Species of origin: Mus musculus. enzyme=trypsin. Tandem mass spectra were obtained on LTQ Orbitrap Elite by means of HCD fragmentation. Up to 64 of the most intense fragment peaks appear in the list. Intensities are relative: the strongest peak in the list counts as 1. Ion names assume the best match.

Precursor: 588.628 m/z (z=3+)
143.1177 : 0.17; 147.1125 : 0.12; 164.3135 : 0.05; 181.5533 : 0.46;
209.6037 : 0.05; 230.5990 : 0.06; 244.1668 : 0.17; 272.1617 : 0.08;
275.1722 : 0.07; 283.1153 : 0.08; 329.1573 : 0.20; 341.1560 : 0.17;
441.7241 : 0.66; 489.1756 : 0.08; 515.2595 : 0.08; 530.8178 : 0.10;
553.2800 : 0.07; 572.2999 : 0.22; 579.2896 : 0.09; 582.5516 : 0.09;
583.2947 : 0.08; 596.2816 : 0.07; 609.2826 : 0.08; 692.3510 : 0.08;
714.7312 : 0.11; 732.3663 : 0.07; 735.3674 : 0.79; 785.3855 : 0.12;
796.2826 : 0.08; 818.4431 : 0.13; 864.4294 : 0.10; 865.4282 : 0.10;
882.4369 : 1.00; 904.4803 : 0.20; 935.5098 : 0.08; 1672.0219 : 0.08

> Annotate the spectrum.
y1+ (147.1125), y2+ (275.1722), y6+ (785.3855), y8++ (515.2595), y12++ (732.3663), b6+ (572.2999), b7+ (735.3674), b8+ (882.4369), b8++ (441.7241), y7-CH4SO+ (818.4431), b8-H2O+ (864.4294), internal ITG (272.1617), b8-H2O+ M+1 (865.4282)

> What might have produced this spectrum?
KGDITGYFPSM(ox)YLQK
Est. probability: 99%

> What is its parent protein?
Neutrophil cytosol factor 1 (Ncf1, Q09014), residues 268 to 282.

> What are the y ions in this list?
y1, y2, y6, y8 and y12.

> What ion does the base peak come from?
The peak at m/z 882.4369 is assigned to b8+, which represents the first 8 residues (KGDITGYF), charge 1+.

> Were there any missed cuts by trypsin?
Yes: after K1 (1 in all).